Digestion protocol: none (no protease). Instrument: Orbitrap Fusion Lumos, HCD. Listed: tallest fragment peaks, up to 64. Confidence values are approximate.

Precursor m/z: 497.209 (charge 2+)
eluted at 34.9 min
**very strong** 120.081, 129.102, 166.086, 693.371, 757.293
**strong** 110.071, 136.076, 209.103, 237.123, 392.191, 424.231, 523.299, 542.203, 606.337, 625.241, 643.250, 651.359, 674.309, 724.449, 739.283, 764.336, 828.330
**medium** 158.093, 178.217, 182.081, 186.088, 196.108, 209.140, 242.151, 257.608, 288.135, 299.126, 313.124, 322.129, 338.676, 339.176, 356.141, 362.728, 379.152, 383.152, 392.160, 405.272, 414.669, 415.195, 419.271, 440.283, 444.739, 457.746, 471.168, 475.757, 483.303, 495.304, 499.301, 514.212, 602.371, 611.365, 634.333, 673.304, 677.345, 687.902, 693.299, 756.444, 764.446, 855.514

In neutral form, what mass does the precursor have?
992.403 Da, calculated as (m/z − 1.00728) × 2.

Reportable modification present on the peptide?
Yes - oxidation on M3.

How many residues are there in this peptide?
It contains 9 residues.

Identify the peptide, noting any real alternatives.
1. AHM(ox)DATNAF (prob. 99%)

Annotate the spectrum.
Imm-H 110.07 | Imm-F 120.08 | int(NA-CO) 158.09 | y1 166.09 | int(NA) 186.09 | b2 209.10 | y2 237.12 | b6-H2O²⁺ 313.12 | b6²⁺ 322.13 | b3 356.14 | b7²⁺ 379.15 | b8²⁺ 414.67 | b4 471.17 | a5 514.21 | b5 542.20 | b6-H2O 625.24 | b6 643.25 | b7-CH4SO 693.30 | b7-H2O 739.28 | b7 757.29 | b8-CH4SO 764.34 | b8 828.33

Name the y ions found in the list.
y1 and y2.

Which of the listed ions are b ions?
b2, b3, b4, b5, b6, b7 and b8.

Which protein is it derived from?
Protein fem-1 homolog A (FEM1A, Q9BSK4), residues 605 to 613.

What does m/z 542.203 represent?
The peak at m/z 542.203 belongs to b5, i.e. the first 5 residues (AHMDA), charge 1+.